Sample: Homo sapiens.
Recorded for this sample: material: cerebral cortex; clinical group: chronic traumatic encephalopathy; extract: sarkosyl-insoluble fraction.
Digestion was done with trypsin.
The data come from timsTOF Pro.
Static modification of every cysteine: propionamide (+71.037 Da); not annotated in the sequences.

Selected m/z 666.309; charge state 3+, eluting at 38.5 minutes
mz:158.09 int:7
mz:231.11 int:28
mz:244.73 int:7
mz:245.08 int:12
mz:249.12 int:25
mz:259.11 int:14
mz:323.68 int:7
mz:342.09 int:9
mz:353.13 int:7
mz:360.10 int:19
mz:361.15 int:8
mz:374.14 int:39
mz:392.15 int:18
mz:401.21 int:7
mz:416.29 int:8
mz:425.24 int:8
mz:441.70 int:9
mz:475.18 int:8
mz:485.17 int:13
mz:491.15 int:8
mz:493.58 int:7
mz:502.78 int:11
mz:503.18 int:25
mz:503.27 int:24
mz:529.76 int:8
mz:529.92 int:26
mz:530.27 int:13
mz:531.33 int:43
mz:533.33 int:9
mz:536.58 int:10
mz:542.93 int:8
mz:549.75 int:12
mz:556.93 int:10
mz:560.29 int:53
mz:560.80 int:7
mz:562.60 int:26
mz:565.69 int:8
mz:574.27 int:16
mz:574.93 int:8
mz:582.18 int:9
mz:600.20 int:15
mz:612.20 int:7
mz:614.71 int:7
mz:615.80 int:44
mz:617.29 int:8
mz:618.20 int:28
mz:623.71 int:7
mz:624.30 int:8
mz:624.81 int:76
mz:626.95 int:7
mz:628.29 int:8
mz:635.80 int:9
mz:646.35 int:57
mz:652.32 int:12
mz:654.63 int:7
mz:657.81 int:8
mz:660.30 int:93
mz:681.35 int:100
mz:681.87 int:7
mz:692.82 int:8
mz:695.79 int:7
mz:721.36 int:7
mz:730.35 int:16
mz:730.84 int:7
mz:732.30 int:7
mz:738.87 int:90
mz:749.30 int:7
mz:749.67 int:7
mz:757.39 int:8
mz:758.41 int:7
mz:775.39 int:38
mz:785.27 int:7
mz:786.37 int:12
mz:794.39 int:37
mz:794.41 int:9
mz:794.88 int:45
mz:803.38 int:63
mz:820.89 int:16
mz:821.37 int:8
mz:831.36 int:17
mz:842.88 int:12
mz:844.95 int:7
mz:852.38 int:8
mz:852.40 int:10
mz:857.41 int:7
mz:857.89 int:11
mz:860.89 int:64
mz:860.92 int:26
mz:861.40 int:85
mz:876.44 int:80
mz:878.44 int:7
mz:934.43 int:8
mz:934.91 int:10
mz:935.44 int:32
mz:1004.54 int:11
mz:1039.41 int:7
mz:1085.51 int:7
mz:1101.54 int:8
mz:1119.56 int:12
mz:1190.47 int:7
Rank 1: EFDEDLEDKTEN(+0.98)DKIR (prob. 99%)
Mods: deamidation on N12
Elemental formula: C83H129N21O36
Explained intensity: 66%
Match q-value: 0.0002
Species: Homo sapiens
Measured neutral mass: 1995.905 Da
Ion assignments: 158.09 y1-NH3; 245.08 internal DE; 249.12 a2; 259.11 b2-H2O; 323.68 y5^2; 342.09 internal DED-H2O; 360.10 internal DED; 374.14 b3-H2O; 392.15 b3; 416.29 y3; 502.78 y8^2; 503.18 b4-H2O; 531.33 y4; 560.29 y9^2; 574.27 y14^3; 615.80 y10-H2O^2; 618.20 b5-H2O; 624.81 y10^2; 646.35 y5; 660.30 precursor-H2O^3; 681.35 y11^2; 730.35 y12-NH3^2; 738.87 y12^2; 749.30 b6; 757.39 y6-H2O; 775.39 y6; 794.39 y13-H2O^2; 794.88 y13-NH3^2; 803.38 y13^2; 852.38 y14-NH3^2; 860.89 y14^2; 861.40 y14^2 M+1; 876.44 y7; 934.43 y15^2; 1004.54 y8; 1101.54 y9-H2O; 1119.56 y9